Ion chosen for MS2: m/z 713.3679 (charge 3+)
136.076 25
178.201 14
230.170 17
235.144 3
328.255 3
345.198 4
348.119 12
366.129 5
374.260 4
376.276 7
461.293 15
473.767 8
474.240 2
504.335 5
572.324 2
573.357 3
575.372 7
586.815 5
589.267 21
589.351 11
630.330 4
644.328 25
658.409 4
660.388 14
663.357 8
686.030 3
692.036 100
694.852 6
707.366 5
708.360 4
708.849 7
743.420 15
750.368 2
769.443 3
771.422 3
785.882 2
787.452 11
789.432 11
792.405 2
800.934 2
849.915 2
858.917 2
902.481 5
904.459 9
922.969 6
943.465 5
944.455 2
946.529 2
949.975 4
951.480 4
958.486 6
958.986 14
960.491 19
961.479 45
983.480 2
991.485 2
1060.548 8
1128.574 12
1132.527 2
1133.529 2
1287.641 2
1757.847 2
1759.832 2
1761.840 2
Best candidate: [+229.1629]-DEDK[+229.1629]PEDEM[+15.9949]AQK[+229.1629]
P(correct): 99%
Close rivals: none in contention
Modified residues: a TMT 6/10/11-plex tag on the N-terminus, a TMT 6/10/11-plex tag on K4, oxidation on M9 and a TMT 6/10/11-plex tag on K12; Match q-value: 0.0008; Protein: Calmodulin-regulated spectrin-associated protein 3 (Camsap3, Q80VC9); Position in protein: 889-900; Organism: Mus musculus; Precursor neutral mass: 2137.082 Da; Residues the ladder does not order: P5-E6
Ions assigned:
376.276 y1
504.335 y2
575.372 y3
345.198 b1
474.240 b2
589.267 b3
946.529 b4
473.767 b4 2+
586.815 b6 2+
1287.641 b7
644.328 b7 2+
708.849 b8 2+
658.409 y4-CH4SO
787.452 y5-CH4SO
902.481 y6-CH4SO
1128.574 y8-CH4SO
692.036 prec-CH4SO 3+
707.366 prec-H2O 3+
230.170 cleaved tag

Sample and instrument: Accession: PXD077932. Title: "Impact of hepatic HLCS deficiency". organism=Mus musculus. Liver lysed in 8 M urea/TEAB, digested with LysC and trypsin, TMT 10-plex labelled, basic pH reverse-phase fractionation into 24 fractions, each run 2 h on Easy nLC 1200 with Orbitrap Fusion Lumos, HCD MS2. Conditions of this sample: run type: fraction series; material: liver; genotype: Hlcs floxed; time: 24 h fasted; tmt mix: eGFP-injected control and iCre-injected Hlcs liver knockout; fraction: 7. The sample was digested using trypsin. Instrument and fragmentation method: Orbitrap Fusion Lumos, HCD.